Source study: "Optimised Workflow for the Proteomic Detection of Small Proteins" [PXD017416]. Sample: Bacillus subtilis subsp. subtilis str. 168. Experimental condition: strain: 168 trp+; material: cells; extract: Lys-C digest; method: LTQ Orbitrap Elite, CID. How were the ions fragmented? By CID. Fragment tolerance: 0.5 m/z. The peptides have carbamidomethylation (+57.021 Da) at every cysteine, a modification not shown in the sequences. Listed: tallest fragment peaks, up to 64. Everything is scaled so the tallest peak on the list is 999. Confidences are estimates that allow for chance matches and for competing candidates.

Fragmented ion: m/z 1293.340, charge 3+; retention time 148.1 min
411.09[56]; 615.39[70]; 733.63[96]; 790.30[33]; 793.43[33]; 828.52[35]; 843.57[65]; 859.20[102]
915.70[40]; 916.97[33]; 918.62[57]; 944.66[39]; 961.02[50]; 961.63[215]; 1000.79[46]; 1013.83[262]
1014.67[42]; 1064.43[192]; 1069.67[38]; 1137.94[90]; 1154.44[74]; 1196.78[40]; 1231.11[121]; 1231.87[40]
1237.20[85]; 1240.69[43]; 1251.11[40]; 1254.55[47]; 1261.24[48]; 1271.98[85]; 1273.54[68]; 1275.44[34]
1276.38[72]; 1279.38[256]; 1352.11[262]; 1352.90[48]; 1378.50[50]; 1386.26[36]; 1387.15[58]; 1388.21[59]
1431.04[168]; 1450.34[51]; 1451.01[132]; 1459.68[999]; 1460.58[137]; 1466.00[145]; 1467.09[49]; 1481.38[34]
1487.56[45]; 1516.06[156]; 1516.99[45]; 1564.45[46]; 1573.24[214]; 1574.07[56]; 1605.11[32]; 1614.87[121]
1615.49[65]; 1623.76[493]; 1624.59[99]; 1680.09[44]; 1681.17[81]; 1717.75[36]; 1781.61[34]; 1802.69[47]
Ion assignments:
- y8, 843.57
- y10, 1069.67
- y14, 1466.00
- y14 2+, 733.63
- y16 2+, 859.20
- y17 2+, 915.70
- y19 2+, 1013.83
- y20 2+, 1064.43
- y21 2+, 1137.94
- y22 2+, 1231.11
- y25 2+, 1352.11
- y26 2+, 1387.15
- y27 2+, 1431.04
- y28 2+, 1459.68
- y29 2+, 1516.06
- y30 2+, 1573.24
- y31 2+, 1623.76
- y32 2+, 1680.09
- b9, 961.63
- y28-H2O 2+, 1450.34
- b6-H2O, 615.39
- b14-NH3, 1273.54
- y14 M+1, 1467.09
Interpretation: (carb)-GASCTITNIGSAGGQWFTPVINHPEVAILGIGRIAEK
Est. probability: 0.35
Alternative assignments: anything else 0.65
Measured neutral mass: 3876.998 Da